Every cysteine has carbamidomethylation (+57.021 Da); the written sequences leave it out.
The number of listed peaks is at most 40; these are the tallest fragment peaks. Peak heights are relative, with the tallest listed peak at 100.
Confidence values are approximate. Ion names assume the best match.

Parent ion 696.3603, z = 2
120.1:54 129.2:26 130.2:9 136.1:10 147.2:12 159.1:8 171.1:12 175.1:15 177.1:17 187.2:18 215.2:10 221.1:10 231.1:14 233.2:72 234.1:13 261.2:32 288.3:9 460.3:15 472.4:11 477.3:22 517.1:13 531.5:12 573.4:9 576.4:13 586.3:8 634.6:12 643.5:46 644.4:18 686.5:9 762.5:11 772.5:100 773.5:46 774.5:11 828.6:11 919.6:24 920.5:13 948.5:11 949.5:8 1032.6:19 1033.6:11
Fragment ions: 175.1: y1 +R | 920.5: y9 | 231.1: b2 +Q(+0.98)T | 472.4: b4 +LQ
Proposed sequence: Q(+0.98)TLQSKSSTAPSR (0.30)
Measured neutral mass: 1390.706 Da

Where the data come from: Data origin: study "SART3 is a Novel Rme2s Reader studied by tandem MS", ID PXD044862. The sample was obtained from Homo sapiens. Recorded for this sample: strain: HEK293T; material: cells; extract: GFP-Trap immunoprecipitation. enzyme=trypsin. Fragmentation was carried out by HCD, with Orbitrap Fusion as the instrument. Fragment m/z values are accurate only to about 0.5.